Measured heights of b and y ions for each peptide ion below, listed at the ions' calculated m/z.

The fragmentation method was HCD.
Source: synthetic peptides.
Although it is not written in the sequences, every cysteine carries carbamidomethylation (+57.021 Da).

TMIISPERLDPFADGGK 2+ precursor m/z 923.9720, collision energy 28
147.113 7 y1
204.134 7 y2
233.095 26 b2
261.156 45 y3
346.180 28 b3
376.183 16 y4
447.220 10 y5
459.264 6 b4
546.296 3 b5
594.288 1 y6
651.328 6 y12^2+
691.341 100 y7
694.844 14 y13^2+
751.386 15 y14^2+
806.368 4 y8
807.928 19 y15^2+
873.448 3 y16^2+
919.452 1 y9
928.492 2 b8
1041.576 3 b9
1075.553 4 y10
1156.603 84 b10
1301.648 15 y12
1388.680 15 y13
1400.724 6 b12
1471.761 7 b13
1501.765 7 y14
1586.788 14 b14
1643.810 1 b15

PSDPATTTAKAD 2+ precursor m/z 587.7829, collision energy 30
134.045 25 y1
185.092 33 b2
205.082 29 y2
300.119 100 b3
333.177 25 y3
404.214 17 y4
485.746 25 b10^2+
505.262 21 y5
521.264 42 b11^2+
569.257 17 b6
606.309 25 y6
707.357 21 y7
771.352 12 b8
842.389 17 b9
875.447 46 y9
990.474 21 y10
1077.506 17 y11

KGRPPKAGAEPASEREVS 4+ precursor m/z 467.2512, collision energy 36
106.050 35 y1
186.124 2 b2
205.118 2 y2
331.526 6 b10^3+
332.716 2 b6^2+
342.225 8 b3
353.672 2 y6^2+
363.877 39 b11^3+
368.235 4 b7^2+
387.556 5 b12^3+
396.746 5 b8^2+
416.567 1 b13^3+
432.264 13 b9^2+
437.717 21 y8^2+
490.262 11 y4
496.785 100 b10^2+
511.615 5 b15^3+
536.330 5 b5
545.312 18 b11^2+
554.629 26 b16^3+
580.830 8 b12^2+
587.652 5 b17^3+
619.305 16 y5
664.425 2 b6
706.337 81 y6
777.374 20 y7
831.440 2 b16^2+
874.427 10 y8
992.564 2 b10

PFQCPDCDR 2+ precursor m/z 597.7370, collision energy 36
175.119 37 y1
245.128 37 b2
290.146 4 y2
331.632 8 y5^2+
373.187 22 b3
411.647 3 y6^2+
450.177 58 y3
533.218 3 b4
565.203 10 y4
662.256 100 y5
822.287 67 y6
950.345 46 y7
1097.414 38 y8

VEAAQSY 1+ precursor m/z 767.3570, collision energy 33
182.081 32 y1
229.118 68 b2
269.113 12 y2
300.155 100 b3
371.193 35 b4
397.172 12 y3
468.209 2 y4
499.251 8 b5
539.246 2 y5
586.283 7 b6

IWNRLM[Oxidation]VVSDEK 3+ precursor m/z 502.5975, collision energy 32
147.113 37 y1
276.155 53 y2
285.661 3 b4^2+
300.171 11 b2
342.203 1 b5^2+
391.182 9 y3
414.214 2 b3
415.721 7 b6^2+
465.255 3 b7^2+
478.214 24 y4
514.789 2 b8^2+
546.790 3 y9^2+
570.315 6 b4
577.283 14 y5
603.811 78 y10^2+
676.351 8 y6
680.340 2 b11^2+
683.399 2 b5
696.851 100 y11^2+
823.387 2 y7
830.434 4 b6
929.503 2 b7
936.471 1 y8

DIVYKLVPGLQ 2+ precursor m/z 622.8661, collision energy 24
147.076 26 y1
229.118 30 b2
260.160 4 y2
317.182 2 y3
328.187 19 b3
414.235 100 y4
491.250 6 b4
493.289 3 b9^2+
508.811 3 y9^2+
513.303 4 y5
549.832 7 b10^2+
619.345 2 b5
732.429 10 b6
754.482 4 y7
831.497 62 b7
917.545 15 y8
928.550 1 b8
985.572 11 b9
1016.614 11 y9
1098.656 25 b10

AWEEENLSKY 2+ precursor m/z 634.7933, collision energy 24
182.081 29 y1
258.124 75 b2
310.176 12 y2
387.166 12 b3
397.208 17 y3
544.256 12 b9^2+
599.275 12 y9^2+
624.335 8 y5
645.251 4 b5
753.378 12 y6
872.378 8 b7
882.420 33 y7
959.411 12 b8
1011.463 100 y8
1087.505 12 b9